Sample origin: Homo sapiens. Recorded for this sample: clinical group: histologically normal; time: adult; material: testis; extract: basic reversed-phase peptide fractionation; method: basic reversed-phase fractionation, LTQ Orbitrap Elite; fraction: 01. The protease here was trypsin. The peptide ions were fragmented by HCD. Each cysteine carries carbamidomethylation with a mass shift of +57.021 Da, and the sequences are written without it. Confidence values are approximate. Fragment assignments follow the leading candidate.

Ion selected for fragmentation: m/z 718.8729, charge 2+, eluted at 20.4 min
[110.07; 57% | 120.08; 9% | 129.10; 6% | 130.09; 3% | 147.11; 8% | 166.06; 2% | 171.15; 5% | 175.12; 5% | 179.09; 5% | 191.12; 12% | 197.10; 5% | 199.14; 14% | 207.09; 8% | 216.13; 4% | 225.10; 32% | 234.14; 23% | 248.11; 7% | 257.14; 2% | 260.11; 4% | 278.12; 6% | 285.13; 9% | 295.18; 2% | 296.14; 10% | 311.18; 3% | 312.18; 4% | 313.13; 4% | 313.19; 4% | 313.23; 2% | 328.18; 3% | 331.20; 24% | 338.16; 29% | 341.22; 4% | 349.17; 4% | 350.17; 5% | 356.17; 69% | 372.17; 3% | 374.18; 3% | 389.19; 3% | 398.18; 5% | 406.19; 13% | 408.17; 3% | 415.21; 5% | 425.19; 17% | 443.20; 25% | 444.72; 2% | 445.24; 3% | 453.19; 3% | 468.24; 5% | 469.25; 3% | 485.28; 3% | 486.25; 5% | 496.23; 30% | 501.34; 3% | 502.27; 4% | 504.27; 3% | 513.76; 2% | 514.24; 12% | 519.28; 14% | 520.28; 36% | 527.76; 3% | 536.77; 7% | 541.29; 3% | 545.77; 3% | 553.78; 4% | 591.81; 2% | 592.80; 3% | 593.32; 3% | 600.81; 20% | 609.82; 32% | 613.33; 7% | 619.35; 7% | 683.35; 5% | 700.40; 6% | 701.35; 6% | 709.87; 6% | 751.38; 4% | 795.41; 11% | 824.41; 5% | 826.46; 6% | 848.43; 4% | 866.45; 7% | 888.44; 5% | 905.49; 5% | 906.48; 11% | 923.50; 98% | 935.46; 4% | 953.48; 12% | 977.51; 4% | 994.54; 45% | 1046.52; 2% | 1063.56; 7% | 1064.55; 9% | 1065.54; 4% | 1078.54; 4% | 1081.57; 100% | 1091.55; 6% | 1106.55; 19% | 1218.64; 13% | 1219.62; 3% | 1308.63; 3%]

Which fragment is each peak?
110.07 imm(H), 120.08 imm(F), 129.10 y1-H2O, 130.09 y1-NH3, 147.11 y1, 191.12 a2, 197.10 internal HS-CO, 207.09 internal HS-H2O, 216.13 y2-H2O, 225.10 internal HS, 234.14 y2, 257.14 internal FH-CO, 278.12 internal HSA-H2O, 285.13 internal FH, 296.14 internal HSA, 311.18 internal PGR, 313.19 y3-H2O, 328.18 a3, 331.20 y3, 338.16 b3-H2O, 356.17 b3, 372.17 internal FHS, 415.21 a4, 425.19 b4-H2O, 443.20 b4, 445.24 y4, 486.25 a5, 496.23 b5-H2O, 514.24 b5, 541.29 y11²⁺, 553.78 b11²⁺, 593.32 internal PGRPAN, 600.81 y12-H2O²⁺, 609.82 y12²⁺, 613.33 y6, 683.35 y13²⁺, 709.87 precursor-H2O²⁺, 824.41 b8, 826.46 y8, 905.49 y9-H2O, 906.48 y9-NH3, 923.50 y9, 977.51 y10-NH3, 994.54 y10, 1063.56 y11-H2O, 1064.55 y11-NH3, 1081.57 y11, 1106.55 b11, 1218.64 y12

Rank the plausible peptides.
AFHSAPGRPANPSK
Assignment confidence: 99%

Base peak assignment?
Peak m/z 1081.57 -> y11: the last 11 residues (SAPGRPANPSK), charge 1+.

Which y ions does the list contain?
y1, y2, y3, y4, y6, y8, y9, y10, y11, y12 and y13.

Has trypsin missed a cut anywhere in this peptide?
None present.